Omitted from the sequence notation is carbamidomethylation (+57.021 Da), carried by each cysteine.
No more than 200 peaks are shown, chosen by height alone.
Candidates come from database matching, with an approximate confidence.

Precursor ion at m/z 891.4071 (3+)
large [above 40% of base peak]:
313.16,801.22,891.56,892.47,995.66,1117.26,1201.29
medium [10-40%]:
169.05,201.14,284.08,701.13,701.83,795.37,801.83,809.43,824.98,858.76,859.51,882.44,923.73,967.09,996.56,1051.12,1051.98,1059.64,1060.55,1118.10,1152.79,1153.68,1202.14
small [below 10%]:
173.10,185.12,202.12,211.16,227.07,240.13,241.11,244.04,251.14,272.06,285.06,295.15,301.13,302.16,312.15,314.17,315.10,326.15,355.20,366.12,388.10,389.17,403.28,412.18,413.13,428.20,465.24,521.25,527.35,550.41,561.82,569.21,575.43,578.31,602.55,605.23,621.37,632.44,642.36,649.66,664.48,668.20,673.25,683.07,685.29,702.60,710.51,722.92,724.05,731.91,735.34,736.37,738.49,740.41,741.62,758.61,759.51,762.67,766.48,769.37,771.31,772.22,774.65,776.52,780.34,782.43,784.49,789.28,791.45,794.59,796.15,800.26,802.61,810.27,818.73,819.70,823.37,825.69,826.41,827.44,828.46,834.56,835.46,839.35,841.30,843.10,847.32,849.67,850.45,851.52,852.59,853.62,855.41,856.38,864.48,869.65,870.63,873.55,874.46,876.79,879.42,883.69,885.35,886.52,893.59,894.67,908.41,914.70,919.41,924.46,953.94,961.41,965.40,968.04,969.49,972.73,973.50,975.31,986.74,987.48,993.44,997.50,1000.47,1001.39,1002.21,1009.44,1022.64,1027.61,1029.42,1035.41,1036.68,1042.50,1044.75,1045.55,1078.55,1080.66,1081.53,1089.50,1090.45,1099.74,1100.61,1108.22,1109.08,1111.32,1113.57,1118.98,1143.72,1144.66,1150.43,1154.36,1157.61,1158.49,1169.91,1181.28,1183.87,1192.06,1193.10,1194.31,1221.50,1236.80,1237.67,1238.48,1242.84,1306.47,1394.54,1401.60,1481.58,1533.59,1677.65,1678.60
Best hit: AEAPADQGSEVTDNQR(+10)EEAVHDQR(+10)
P(correct): 0.99
Precursor error: +0.8 ppm | Intensity explained: 34% | Bonds covered: 16 of 23 | Protein: Coiled-coil domain-containing protein 8 (CCDC8, Q9H0W5)
Fragment matches:
- 173.10: a2
- 185.12: y1
- 201.14: b2
- 272.06: b3
- 313.16: y2
- 412.18: a5
- 428.20: y3
- 735.34: y6
- 736.37: y6 M+1
- 740.41: b8
- 795.37: y21-H2O(3+) or y21-NH3(3+)
- 801.22: y21(3+)
- 809.43: y13(2+) or b9-H2O
- 824.98: y22(3+)
- 827.44: b9
- 858.76: y14(2+)
- 864.48: y7
- 923.73: y15(2+)
- 967.09: y16(2+)
- 993.44: y8
- 995.66: y17(2+)
- 1045.55: b20-H2O(2+)
- 1059.64: y18(2+)
- 1108.22: y19-H2O(2+)
- 1117.26: y19(2+)
- 1152.79: y20(2+)
- 1201.29: y21(2+)
- 1236.80: y22(2+)
- 1401.60: y11

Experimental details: Species of origin: Homo sapiens. Tandem mass spectra were obtained on Orbitrap Fusion. Fragment tolerance: 0.5 m/z.